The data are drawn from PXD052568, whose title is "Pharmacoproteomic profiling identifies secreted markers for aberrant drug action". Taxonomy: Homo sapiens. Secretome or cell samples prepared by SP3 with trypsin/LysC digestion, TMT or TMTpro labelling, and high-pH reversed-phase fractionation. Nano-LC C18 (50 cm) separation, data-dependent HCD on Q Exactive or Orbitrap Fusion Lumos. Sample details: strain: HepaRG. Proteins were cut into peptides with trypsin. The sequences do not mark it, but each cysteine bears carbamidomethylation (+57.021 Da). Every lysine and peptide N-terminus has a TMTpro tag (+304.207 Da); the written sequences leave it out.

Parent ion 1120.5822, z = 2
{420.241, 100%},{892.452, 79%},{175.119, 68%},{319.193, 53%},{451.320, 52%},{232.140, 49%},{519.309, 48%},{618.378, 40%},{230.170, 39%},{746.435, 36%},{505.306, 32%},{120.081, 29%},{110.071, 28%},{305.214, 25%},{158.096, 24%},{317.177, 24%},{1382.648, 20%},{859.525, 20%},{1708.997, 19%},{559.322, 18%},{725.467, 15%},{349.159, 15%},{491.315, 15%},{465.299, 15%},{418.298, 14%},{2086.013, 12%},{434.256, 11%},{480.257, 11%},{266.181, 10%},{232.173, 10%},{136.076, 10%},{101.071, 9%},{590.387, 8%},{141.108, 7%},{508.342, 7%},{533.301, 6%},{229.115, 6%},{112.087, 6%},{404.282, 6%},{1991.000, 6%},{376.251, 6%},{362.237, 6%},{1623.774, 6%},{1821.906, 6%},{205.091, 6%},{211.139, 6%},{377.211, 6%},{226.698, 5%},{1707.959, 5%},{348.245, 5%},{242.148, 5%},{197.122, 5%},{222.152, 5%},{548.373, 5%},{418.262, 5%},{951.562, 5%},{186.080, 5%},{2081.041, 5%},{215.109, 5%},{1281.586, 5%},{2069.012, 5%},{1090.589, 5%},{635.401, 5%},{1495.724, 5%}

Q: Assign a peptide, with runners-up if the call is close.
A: DVVQITCLDGFEVVEGR
Confidence: 99%

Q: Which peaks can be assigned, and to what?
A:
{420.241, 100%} b1,{892.452, 79%} y8,{175.119, 68%} y1,{319.193, 53%} ?,{451.320, 52%} ?,{232.140, 49%} y2,{519.309, 48%} b2,{618.378, 40%} b3,{230.170, 39%} ?,{746.435, 36%} b4,{505.306, 32%} ?,{120.081, 29%} imm. F,{110.071, 28%} ?,{305.214, 25%} cleaved tag,{158.096, 24%} ?,{317.177, 24%} ?,{1382.648, 20%} ?,{859.525, 20%} b5,{1708.997, 19%} ?,{559.322, 18%} y5,{725.467, 15%} ?,{349.159, 15%} ?,{491.315, 15%} a2,{465.299, 15%} ?,{418.298, 14%} ?,{2086.013, 12%} ?,{434.256, 11%} ?,{480.257, 11%} ?,{266.181, 10%} ?,{232.173, 10%} ?,{136.076, 10%} ?,{101.071, 9%} imm. Q,{590.387, 8%} a3,{141.108, 7%} ?,{508.342, 7%} ?,{533.301, 6%} ?,{229.115, 6%} ?,{112.087, 6%} imm. R-NH3,{404.282, 6%} ?,{1991.000, 6%} b15-H2O,{376.251, 6%} ?,{362.237, 6%} ?,{1623.774, 6%} ?,{1821.906, 6%} ?,{205.091, 6%} ?,{211.139, 6%} ?,{377.211, 6%} ?,{226.698, 5%} ?,{1707.959, 5%} ?,{348.245, 5%} ?,{242.148, 5%} int(QI),{197.122, 5%} ?,{222.152, 5%} ?,{548.373, 5%} ?,{418.262, 5%} ?,{951.562, 5%} ?,{186.080, 5%} ?,{2081.041, 5%} ?,{215.109, 5%} ?,{1281.586, 5%} ?,{2069.012, 5%} ?,{1090.589, 5%} ?,{635.401, 5%} ?,{1495.724, 5%} ?

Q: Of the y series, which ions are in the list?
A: y1, y2, y5 and y8.

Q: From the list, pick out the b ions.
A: b1, b2, b3, b4 and b5.

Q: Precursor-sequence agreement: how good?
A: Error in ppm: +0.9 (calculated m/z 1120.5812).